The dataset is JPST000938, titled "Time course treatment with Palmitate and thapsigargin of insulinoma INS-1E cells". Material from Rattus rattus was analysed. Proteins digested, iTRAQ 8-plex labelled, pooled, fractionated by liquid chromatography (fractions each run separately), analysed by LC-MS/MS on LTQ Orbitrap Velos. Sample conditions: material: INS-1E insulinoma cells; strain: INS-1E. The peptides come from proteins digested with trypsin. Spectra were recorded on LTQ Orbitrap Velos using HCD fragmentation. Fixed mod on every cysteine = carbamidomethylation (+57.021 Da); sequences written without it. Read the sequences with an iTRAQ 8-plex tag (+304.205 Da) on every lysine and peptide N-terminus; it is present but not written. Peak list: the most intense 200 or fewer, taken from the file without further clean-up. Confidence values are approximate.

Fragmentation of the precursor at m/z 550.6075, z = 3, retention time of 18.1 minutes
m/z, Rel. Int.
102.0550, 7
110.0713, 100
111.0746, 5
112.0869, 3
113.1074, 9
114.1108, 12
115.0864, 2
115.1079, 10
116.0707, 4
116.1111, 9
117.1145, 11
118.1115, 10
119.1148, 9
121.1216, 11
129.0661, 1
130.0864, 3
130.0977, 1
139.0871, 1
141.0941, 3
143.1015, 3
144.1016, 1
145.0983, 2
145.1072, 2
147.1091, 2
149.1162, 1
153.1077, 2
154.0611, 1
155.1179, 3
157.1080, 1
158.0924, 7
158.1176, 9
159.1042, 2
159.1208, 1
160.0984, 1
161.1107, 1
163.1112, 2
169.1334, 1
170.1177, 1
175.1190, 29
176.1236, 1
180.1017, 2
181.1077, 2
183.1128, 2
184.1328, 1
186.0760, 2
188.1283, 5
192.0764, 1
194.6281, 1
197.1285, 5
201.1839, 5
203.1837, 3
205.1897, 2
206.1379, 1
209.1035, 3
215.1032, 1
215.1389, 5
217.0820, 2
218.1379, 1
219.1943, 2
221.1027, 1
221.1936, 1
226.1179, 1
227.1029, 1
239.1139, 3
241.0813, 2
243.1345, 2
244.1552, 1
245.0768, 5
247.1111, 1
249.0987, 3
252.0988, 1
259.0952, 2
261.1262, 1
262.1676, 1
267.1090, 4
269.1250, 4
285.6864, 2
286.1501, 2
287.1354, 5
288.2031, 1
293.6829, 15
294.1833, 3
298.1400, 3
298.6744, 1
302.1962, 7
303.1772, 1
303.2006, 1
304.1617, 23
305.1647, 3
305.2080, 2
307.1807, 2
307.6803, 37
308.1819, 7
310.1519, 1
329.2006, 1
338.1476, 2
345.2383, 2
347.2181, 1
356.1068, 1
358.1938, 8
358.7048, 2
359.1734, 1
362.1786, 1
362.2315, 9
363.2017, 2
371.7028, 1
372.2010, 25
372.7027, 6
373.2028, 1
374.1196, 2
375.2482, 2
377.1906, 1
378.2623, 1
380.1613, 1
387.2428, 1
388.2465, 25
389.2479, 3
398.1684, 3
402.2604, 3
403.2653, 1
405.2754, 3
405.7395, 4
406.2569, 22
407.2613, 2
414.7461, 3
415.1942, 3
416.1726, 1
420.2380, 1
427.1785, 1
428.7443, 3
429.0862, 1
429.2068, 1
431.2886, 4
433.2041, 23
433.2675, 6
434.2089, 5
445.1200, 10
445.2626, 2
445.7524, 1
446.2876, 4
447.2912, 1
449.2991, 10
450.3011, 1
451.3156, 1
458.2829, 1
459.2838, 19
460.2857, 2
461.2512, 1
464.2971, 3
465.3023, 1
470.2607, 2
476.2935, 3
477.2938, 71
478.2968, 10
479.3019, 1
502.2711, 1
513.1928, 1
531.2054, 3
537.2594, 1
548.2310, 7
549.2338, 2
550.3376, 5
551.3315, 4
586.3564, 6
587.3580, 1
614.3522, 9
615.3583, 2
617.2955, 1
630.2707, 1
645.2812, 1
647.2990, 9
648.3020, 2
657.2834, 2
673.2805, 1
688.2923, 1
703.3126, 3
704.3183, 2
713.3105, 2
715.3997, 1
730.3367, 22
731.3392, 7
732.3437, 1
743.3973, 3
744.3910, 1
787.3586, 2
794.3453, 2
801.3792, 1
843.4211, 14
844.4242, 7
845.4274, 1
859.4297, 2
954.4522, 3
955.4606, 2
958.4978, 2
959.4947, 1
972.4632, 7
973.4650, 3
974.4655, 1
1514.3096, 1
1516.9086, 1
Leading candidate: TAHEIM(+15.99)VDEER (prob. 0.99)
Chemical formula: C61[13C]7H112N19[15N]O25S
Calculated monoisotopic mass: 1648.8033 Da
Mass error: -1.6 ppm
Explained intensity: 70%
Bonds covered: 10 of 10
Measured neutral mass: 1648.801 Da
Annotation:
110.0713 → Imm-H
477.2938 → b(2)
307.6803 → b(3)++
175.1190 → y(1)
372.2010 → b(4)++
304.1617 → y(2)
433.2041 → y(3)
406.2569 → b(1)
730.3367 → y(6)-CH4SO
459.2838 → b(2)-H2O
843.4211 → y(7)-CH4SO
114.1108 → tag reporter
121.1216 → tag reporter
117.1145 → tag reporter
118.1115 → tag reporter
478.2968 → b(2) 13C
449.2991 → a(2)
115.1079 → tag reporter
119.1148 → tag reporter
614.3522 → b(3)
647.2990 → y(5)
116.1111 → tag reporter
113.1074 → tag reporter
972.4632 → y(8)-CH4SO
308.1819 → b(3)++ 13C
731.3392 → y(6)-CH4SO 13C
548.2310 → y(4)
158.0924 → y(1)-NH3
102.0550 → Imm-E
844.4242 → y(7)-CH4SO 13C
372.7027 → b(4)++ 13C
586.3564 → a(3)
111.0746 → Imm-H 13C
245.0768 → DE internal
287.1354 → y(2)-NH3
434.2089 → y(3) 13C
215.1389 → EI-CO internal
267.1090 → HE internal
428.7443 → b(5)++
973.4650 → y(8)-CH4SO 13C
415.1942 → y(3)-H2O
112.0869 → Imm-R-NH3
249.0987 → HE-H2O internal
743.3973 → b(4)
531.2054 → y(4)-NH3
209.1035 → AH internal
305.1647 → y(2) 13C
239.1139 → HE-CO internal
305.2080 → cleaved tag
460.2857 → b(2)-H2O 13C
181.1077 → AH-CO internal
374.1196 → DEE internal
407.2613 → b(1) 13C
648.3020 → y(5) 13C
286.1501 → y(2)-H2O
615.3583 → b(3) 13C
217.0820 → DE-CO internal
241.0813 → EE-H2O internal
363.2017 → b(4)-H2O++
794.3453 → y(6)
243.1345 → EI internal
549.2338 → y(4) 13C
259.0952 → EE internal
338.1476 → AHE internal
373.2028 → b(4)++ 13C2
176.1236 → y(1) 13C
732.3437 → y(6)-CH4SO 13C2
715.3997 → a(4)
416.1726 → y(3)-NH3
215.1032 → VD internal
378.2623 → a(1)
502.2711 → b(6)++
974.4655 → y(8)-CH4SO 13C2
356.1068 → DEE-H2O internal
744.3910 → b(4) 13C
157.1080 → y(1)-H2O
630.2707 → y(5)-NH3
587.3580 → a(3) 13C
450.3011 → a(2) 13C
845.4274 → y(7)-CH4SO 13C2
247.1111 → M(+15.99)V internal
261.1262 → IM(+15.99) internal
298.6744 → b(3)-H2O++
479.3019 → b(2) 13C2